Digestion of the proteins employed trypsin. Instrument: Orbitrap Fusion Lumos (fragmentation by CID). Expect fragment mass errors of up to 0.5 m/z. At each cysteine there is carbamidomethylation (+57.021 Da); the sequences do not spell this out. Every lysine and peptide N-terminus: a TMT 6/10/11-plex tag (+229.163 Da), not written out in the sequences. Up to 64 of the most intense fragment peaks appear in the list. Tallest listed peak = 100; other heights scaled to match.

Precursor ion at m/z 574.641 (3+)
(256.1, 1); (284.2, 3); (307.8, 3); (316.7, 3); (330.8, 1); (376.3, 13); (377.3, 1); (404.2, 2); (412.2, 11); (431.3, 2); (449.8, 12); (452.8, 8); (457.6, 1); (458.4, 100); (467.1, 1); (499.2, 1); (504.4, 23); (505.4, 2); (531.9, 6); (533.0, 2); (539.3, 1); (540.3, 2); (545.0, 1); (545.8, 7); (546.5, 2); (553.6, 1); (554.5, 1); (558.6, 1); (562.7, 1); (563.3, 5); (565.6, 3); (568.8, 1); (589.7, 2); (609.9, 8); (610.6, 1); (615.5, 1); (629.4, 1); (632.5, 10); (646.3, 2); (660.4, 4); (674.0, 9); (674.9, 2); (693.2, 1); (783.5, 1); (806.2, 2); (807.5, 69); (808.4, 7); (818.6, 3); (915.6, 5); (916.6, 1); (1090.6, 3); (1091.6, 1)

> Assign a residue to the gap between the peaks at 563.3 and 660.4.
Subtraction gives 97.1, which matches the residue mass of proline (P) (97.1).

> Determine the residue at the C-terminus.
Lysine, K.

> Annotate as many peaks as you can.
376.3 = y1 +K | 504.4 = y2 +Q | 632.5 = y3 +Q | 316.7 = y3(2+) | 818.6 = y4 +W | 915.6 = y5 +P | 458.4 = y5(2+) | 531.9 = y6(2+) +F | 563.3 = b3 +SMD | 660.4 = b4 +P | 807.5 = b5 +F | 404.2 = b5(2+) | 452.8 = b6(2+) +P | 1090.6 = b7 +W | 545.8 = b7(2+) | 609.9 = b8(2+) +Q | 674.0 = b9(2+) +Q | 431.3 = b2-17 | 377.3 = y1 isotope | 505.4 = y2 isotope | 808.4 = b5 isotope | 916.6 = y5 isotope | 1091.6 = b7 isotope

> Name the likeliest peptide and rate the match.
1. SMDPFPWQQK: 0.99

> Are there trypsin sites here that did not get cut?
None present.